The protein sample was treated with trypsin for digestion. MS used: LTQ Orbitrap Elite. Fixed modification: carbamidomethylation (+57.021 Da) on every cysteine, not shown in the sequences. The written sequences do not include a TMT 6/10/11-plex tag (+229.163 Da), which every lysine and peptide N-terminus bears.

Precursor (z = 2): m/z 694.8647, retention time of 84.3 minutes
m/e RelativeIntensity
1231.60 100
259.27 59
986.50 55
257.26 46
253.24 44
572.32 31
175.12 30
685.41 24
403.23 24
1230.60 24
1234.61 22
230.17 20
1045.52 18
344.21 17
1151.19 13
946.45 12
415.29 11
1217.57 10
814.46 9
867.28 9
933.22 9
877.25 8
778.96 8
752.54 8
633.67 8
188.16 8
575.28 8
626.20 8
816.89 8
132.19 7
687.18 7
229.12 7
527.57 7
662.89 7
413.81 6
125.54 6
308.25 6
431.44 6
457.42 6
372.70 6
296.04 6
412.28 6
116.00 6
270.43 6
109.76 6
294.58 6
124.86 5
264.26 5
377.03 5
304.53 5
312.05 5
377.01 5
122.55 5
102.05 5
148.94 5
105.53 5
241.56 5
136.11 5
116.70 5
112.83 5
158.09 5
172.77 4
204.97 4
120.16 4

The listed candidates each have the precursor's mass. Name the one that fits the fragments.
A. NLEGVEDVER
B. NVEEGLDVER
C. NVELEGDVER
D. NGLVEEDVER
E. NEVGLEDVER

NVELEGDVER, candidate C. b and y ions matched to peaks: 5 for A, 7 for B, 9 for C, 5 for D and 6 for E.

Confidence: very high
Peak identities: y(1)+ 175.12; y(3)+ 403.23; y(5)+ 575.28; y(8)+ 946.45; y(9)+ 1045.52; b(1)+ 344.21; b(3)+ 572.32; b(4)+ 685.41; b(7)+ 986.50; y(1)-NH3+ 158.09; a(2)+ 415.29; immonium E 102.05; tag ion 230.17